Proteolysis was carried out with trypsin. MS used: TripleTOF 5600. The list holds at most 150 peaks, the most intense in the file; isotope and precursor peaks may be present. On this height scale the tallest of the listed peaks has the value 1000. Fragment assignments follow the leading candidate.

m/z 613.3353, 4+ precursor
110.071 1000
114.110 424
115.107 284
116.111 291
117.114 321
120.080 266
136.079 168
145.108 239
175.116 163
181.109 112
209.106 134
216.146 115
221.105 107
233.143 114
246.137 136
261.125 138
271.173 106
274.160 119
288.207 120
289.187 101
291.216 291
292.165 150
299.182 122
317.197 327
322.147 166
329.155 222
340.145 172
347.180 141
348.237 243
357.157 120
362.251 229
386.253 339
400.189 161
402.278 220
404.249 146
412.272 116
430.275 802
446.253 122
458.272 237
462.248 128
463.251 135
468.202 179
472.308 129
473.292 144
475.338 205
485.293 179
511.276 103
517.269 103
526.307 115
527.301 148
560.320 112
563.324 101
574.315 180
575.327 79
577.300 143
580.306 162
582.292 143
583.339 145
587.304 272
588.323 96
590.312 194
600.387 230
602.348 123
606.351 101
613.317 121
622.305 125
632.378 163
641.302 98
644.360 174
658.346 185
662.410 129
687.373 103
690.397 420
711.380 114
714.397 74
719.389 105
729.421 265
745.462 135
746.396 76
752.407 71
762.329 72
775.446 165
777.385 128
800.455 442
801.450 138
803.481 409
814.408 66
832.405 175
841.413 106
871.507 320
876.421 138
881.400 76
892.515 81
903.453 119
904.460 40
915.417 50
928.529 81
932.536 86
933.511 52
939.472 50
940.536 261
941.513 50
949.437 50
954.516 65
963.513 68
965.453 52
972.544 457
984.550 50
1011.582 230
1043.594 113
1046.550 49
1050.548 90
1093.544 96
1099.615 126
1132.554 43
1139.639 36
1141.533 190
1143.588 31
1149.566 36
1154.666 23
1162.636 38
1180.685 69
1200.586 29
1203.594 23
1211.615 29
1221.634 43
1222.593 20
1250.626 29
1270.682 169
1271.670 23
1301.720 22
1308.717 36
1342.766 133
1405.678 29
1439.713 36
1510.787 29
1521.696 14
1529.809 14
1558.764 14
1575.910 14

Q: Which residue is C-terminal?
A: Arginine (R).

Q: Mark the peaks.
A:
110.071  imm(H)
114.110  tag reporter
115.107  tag reporter
116.111  tag reporter
117.114  tag reporter
175.116  y1
216.146  b1
271.173  y2-17
288.207  y2
299.182  b2-18
317.197  b2
340.145  internal-HAM
402.278  a3
412.272  b3-18
430.275  b3
468.202  internal-HAMQ
600.387  y5
690.397  b5
711.380  y13-18(2+)
729.421  y6
800.455  y7
803.481  b6
871.507  y8
940.536  b7
972.544  y9
1011.582  b8
1043.594  y10
1162.636  y11-18
1270.682  b10
1308.717  y12
1510.787  y14

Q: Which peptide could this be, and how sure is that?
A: (+144.10)-ATLPYIHAMQHATAAEQAILR, firm, 99%

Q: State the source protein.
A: Octaprenyl diphosphate synthase (DN052_10795, A0A2W1K2D7), residues 236 to 256.

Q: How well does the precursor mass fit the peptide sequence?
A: With a calculated m/z of 613.3328, the error comes to +4.0 ppm.

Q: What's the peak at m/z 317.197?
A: m/z 317.197, ion b2, the first 2 residues (AT), charge 1+.